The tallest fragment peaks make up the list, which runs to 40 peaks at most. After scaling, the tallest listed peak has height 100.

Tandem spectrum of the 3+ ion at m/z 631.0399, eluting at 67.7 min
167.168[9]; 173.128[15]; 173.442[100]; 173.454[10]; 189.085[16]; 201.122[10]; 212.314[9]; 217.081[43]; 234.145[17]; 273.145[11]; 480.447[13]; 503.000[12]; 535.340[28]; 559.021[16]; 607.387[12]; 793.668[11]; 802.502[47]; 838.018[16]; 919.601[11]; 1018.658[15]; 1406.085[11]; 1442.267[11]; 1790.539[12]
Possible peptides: {"TDAPFNKVVLKALFLSK": "90%"}
Mods: none
Matched intensity: 39%
Protein: Large ribosomal subunit protein eL18B (RPL18B, P0CX50)
Precursor neutral mass: 1890.098 Da
Order not fixed by the main ion series: T1-D2, P4-V8, L10-A12, L13-L15, S16-K17
Matched peaks:
802.502 → y14++
217.081 → b2
234.145 → y2
189.085 → a2
838.018 → y15++
1018.658 → y9
607.387 → y5
919.601 → y8

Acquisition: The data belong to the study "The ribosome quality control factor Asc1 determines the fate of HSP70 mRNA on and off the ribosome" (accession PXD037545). organism=Saccharomyces cerevisiae. The sample: strain: BY4741; material: cell lysate; genotype: Asc1-3xFLAG tagged; treatment: heat shock 42°C; time: 1 h; medium: YPD; extract: anti-FLAG immunoprecipitation. Digestion of the proteins employed trypsin. Tandem mass spectra were obtained on Orbitrap Fusion.